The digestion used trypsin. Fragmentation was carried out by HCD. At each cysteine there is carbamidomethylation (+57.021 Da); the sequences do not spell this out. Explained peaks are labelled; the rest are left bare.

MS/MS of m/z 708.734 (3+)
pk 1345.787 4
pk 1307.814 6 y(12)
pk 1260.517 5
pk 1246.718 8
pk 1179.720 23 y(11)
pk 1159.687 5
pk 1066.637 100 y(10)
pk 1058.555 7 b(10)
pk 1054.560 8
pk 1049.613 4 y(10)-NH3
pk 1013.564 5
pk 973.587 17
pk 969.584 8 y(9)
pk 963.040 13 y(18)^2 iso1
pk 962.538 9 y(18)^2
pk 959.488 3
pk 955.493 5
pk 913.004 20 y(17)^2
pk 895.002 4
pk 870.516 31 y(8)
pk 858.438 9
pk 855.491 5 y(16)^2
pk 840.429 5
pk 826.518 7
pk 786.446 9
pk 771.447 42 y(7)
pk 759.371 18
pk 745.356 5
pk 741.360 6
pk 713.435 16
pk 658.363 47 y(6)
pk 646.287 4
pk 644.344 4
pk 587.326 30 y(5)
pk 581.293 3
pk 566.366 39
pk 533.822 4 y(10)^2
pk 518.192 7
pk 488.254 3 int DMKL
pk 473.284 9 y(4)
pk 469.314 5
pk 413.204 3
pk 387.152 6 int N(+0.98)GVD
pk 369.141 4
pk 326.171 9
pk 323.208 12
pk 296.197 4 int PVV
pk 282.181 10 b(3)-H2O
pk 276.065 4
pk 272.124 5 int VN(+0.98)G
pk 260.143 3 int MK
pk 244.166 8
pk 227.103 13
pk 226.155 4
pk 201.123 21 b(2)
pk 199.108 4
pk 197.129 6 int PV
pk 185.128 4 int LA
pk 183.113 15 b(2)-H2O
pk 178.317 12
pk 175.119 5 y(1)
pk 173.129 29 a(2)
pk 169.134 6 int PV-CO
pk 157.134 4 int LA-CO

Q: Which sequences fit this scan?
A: VTVN(+0.98)GVDMKLPVVLANGQIR
Confidence: confident, 99%

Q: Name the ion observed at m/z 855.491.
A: Assignment for m/z 855.491: y(16)^2, i.e. the last 16 residues (GVDMKLPVVLANGQIR), charge 2+.

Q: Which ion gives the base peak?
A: m/z 1066.637 represents y(10), namely the last 10 residues (PVVLANGQIR), charge 1+.